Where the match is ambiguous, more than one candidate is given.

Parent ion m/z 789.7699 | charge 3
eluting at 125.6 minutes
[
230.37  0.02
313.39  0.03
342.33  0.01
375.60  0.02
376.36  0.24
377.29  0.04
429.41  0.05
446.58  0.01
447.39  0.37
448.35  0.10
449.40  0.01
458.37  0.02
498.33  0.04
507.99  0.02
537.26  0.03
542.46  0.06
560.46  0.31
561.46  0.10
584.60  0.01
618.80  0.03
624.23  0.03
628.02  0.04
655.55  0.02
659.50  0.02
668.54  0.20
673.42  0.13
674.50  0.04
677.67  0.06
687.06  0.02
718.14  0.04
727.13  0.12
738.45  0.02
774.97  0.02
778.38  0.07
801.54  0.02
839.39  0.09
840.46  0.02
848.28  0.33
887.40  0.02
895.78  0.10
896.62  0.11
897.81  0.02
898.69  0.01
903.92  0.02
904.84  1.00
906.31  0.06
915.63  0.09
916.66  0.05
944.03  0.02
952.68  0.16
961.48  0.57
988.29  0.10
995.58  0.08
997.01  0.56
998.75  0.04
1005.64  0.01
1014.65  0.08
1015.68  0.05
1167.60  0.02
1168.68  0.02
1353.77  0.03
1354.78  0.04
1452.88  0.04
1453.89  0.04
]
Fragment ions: b17^2+ = 904.84 | b18^2+ = 961.48 | b19^2+ = 997.01 | y2 = 447.39 | b16^2+ = 848.28 | y3 = 560.46 | y1 = 376.36 | b13-H2O^2+ = 668.54 | y4 = 673.42 | b14^2+ = 727.13 | b8 = 896.62 | b17-H2O^2+ = 895.78 | y2 13C = 448.35 | y3 13C = 561.46 | y6 = 915.63 | b7 = 839.39 | y7 = 1014.65 | b9 = 995.58 | y3-H2O = 542.46 | y6 13C = 916.66 | y7 13C = 1015.68 | y2-H2O = 429.41 | y4 13C = 674.50 | y11-H2O = 1354.78 | y1 13C = 377.29 | b14-H2O^2+ = 718.14 | b9^2+ = 498.33 | y12-H2O = 1453.89 | b14 = 1452.88 | b12^2+ = 628.02 | b13 = 1353.77 | b12-H2O^2+ = 618.80 | b3 = 537.26 | y6^2+ = 458.37 | b6 = 738.45 | y5 = 801.54 | b8 13C = 897.81 | b11 = 1167.60 | b7 13C = 840.46 | b11 13C = 1168.68
Candidate peptides:
1. [+229.1629]-GSYSGGTGVGDSVVNQLLAK[+229.1629] [0.99]
Modified residues: a TMT 6/10/11-plex tag on the N-terminus and a TMT 6/10/11-plex tag on K20
Explained intensity: 87%
Bonds covered: 14 of 19
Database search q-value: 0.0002
Organism: Paratrimastix pyriformis

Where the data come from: The sample was prepared from Paratrimastix pyriformis. The sample: material: cells; tmt channels: differential centrifugation subcellular fractions (LOPIT). Proteins were cut into peptides with trypsin. The peptide ions were fragmented by CID; the mass spectrometer was Orbitrap Fusion. Fragment tolerance: 0.5 m/z.